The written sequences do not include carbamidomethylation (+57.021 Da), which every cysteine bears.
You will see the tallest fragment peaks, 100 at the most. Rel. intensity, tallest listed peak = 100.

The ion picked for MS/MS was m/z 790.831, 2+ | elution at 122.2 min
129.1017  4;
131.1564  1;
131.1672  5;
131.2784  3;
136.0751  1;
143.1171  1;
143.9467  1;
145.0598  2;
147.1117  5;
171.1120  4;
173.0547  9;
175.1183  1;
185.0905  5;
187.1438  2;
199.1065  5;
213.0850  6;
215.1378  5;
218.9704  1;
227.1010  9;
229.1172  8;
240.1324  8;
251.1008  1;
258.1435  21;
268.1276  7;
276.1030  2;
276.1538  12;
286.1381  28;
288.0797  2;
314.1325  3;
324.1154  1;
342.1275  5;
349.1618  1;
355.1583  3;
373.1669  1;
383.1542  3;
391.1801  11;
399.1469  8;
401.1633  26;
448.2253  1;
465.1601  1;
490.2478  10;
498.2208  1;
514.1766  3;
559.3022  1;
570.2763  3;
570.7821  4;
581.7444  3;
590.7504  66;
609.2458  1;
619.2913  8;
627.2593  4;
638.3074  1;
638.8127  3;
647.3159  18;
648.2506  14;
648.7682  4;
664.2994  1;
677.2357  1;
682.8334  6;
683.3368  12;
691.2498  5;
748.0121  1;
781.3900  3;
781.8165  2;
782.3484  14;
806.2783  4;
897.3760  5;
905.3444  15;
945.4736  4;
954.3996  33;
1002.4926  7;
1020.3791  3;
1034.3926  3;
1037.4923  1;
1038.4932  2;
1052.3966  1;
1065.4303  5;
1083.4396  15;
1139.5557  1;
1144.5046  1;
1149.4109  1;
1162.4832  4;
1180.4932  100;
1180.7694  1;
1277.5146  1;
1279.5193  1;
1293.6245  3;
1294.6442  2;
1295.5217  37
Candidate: DGIDPEGDYEVDEK
Confidence: 99%
Formula: C66H97N15O30
Backbone bonds with an ion: 12 of 13
Stretches of unproven order: D1-G2
What each peak is: [(1180.4932, "y10"), (590.7504, "y10++"), (1295.5217, "y11"), (954.3996, "y8"), (286.1381, "b3"), (401.1633, "b4"), (258.1435, "a3"), (1083.4396, "y9"), (782.3484, "y6"), (276.1538, "y2"), (391.1801, "y3"), (490.2478, "y4"), (173.0547, "b2"), (227.1010, "PE internal"), (229.1172, "ID internal"), (619.2913, "y5"), (399.1469, "DPEG internal"), (268.1276, "b3-H2O"), (213.0850, "DP internal"), (897.3760, "y7"), (147.1117, "y1"), (185.0905, "DP-CO internal"), (691.2498, "PEGDYE internal"), (199.1065, "PE-CO internal"), (1065.4303, "y9-H2O"), (342.1275, "DPE internal"), (1162.4832, "y10-H2O"), (129.1017, "y1-H2O"), (171.1120, "GI internal"), (627.2593, "b6"), (383.1542, "b4-H2O"), (581.7444, "y10-H2O++"), (781.8165, "parent-H2O++"), (145.0598, "a2"), (1277.5146, "y11-H2O"), (498.2208, "b5"), (136.0751, "immonium Y"), (143.1171, "GI-CO internal"), (324.1154, "DPE-H2O internal"), (465.1601, "EGDY internal"), (609.2458, "b6-H2O"), (373.1669, "y3-H2O")]

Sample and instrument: Sample conditions: organism: Synechococcus; treatment: cyanophage infection. The proteins underwent trypsin digestion. Which instrument and fragmentation? Q Exactive and HCD.